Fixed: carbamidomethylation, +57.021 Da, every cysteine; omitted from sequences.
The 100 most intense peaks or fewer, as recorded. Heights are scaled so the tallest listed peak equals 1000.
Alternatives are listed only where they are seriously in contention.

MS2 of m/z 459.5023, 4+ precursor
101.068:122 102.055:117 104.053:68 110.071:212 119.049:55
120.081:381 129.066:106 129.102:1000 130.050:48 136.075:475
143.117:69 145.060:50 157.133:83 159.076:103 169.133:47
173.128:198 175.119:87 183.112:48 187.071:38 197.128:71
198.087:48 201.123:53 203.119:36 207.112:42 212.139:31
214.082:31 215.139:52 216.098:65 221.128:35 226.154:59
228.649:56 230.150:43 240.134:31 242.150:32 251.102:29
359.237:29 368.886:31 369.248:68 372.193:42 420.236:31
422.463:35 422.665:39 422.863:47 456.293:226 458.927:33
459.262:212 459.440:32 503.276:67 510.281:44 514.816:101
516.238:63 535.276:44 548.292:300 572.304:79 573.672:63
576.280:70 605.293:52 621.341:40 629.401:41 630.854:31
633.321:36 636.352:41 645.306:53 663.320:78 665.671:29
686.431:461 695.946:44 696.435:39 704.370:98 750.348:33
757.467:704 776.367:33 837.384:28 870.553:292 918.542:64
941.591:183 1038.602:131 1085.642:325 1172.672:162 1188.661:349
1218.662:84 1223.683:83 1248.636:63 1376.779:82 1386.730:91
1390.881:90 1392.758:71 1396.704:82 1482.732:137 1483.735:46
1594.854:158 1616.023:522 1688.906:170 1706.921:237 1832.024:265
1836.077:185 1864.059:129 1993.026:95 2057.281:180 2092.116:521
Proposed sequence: GASRGFSSGSAIAGGVKRVA, firm, 99%
PTMs: none; Elemental formula: C77H131N27O25; Theoretical neutral mass: 1833.9809 Da; Bonds covered: 12 of 19; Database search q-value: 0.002; Protein: Keratin, type II cytoskeletal 4 (Krt4, P07744); Location: 10-29; Protein's organism: Mus musculus
Peak annotations: 629.401 y6, 686.431 y7, 757.467 y8, 870.553 y9, 941.591 y10, 514.816 y11(2+), 1085.642 y12, 1172.672 y13, 1706.921 y18, 129.066 b2, 216.098 b3, 372.193 b4, 576.280 b6, 663.320 b7, 750.348 b8, 456.293 y4-NH3, 228.649 y4-NH3(2+), 621.341 y14-H2O(2+), 1688.906 y18-H2O, 198.087 b3-H2O, 645.306 b7-H2O, 548.292 a6, 242.150 IAG internal, 120.081 imm(F)

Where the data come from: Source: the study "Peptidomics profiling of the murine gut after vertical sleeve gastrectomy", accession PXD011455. Source species: Mus musculus. Recorded for this sample: extract: 80% acetonitrile supernatant, HLB solid phase extraction, reduced and alkylated peptides. Take into account that no protease digestion was applied to these peptides. Mass spectrometer used: Q Exactive.